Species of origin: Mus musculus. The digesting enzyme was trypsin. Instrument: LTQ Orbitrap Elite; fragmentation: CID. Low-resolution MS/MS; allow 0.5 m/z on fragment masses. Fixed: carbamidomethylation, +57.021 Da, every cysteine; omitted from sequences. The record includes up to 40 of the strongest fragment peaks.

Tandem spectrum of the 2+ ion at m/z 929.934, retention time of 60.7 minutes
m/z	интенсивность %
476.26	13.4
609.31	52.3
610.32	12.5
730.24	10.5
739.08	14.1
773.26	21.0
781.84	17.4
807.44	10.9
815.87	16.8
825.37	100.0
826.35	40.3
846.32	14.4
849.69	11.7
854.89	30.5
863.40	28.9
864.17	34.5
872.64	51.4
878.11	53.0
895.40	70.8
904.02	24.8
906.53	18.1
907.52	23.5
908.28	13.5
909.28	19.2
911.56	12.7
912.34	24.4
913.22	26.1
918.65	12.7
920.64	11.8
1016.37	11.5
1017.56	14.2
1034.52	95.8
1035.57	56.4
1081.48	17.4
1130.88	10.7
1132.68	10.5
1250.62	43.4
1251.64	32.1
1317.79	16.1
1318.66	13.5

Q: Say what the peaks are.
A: {"825.37": "y7+", "1250.62": "y11+", "815.87": "y14++ +KHD", "872.64": "y15++ +I", "609.31": "b5+", "906.53": "b8+ +PSL", "1034.52": "b9+ +Q", "1317.79": "b11+ +PW", "476.26": "b4-H2O+", "1017.56": "b9-NH3+", "863.40": "b15++ or y15-H2O++", "610.32": "b5+ M+1", "826.35": "y7+ M+1", "1035.57": "b9+ M+1", "1251.64": "y11+ M+1", "1318.66": "b11+ M+1"}

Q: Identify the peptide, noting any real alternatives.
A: DIKHDPSLQPWSASYD
Match probability: 99%
Other contenders: n/a

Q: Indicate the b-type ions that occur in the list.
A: b5, b8, b9 and b11.

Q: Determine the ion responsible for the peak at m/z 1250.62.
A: What appears at m/z 1250.62 is y11+, namely the last 11 residues (PSLQPWSASYD), charge 1+.